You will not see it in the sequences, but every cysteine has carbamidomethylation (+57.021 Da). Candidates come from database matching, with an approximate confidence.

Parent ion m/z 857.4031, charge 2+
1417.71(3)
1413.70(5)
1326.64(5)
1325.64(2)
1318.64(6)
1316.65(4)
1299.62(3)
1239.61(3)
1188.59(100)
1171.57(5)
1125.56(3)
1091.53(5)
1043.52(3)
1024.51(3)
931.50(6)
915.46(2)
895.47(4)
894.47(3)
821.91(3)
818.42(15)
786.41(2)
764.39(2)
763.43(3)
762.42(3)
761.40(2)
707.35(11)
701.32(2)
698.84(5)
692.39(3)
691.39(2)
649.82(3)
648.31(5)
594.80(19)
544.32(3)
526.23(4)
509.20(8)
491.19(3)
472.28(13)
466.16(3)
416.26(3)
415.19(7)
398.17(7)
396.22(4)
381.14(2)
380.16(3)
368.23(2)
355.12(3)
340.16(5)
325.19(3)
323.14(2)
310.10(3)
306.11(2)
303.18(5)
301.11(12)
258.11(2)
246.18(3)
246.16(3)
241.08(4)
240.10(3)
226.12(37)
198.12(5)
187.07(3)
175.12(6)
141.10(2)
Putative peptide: ADNPQPCLGLCEIAR - confident
Molecular formula: C70H116N22O24S2; Monoisotopic mass: 1712.7974 Da; Intensity explained: 70%; Bonds covered: 11 of 14; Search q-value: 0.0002; Protein match: Homocitrate synthase (GPY51_18845, A0A6L9JND3); Protein positions: 109-123; Organism: Photorhabdus laumondii; Stretches of unproven order: A1-D2, C11-I13
Explained peaks:
- y1, 175.12
- y2, 246.16
- y5, 648.31
- y6, 761.40
- y7, 818.42
- y8, 931.50
- y9, 1091.53
- y10, 1188.59
- y10++, 594.80
- y11, 1316.65
- y12, 1413.70
- y12++, 707.35
- b2, 187.07
- b3, 301.11
- b4, 398.17
- b5, 526.23
- y10-NH3, 1171.57
- y11-NH3, 1299.62
- y11-H2O++, 649.82
- y12-NH3++, 698.84
- b4-H2O, 380.16
- b4-NH3, 381.14
- b5-NH3, 509.20
- int(PQ-CO), 198.12
- int(PQ), 226.12
- int(NPQ), 340.16
- int(PCLGLC), 701.32

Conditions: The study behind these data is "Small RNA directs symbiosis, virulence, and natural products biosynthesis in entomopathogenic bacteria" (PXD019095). Origin (species): Photorhabdus laumondii. Digestion: trypsin. The peptides were measured on Q Exactive.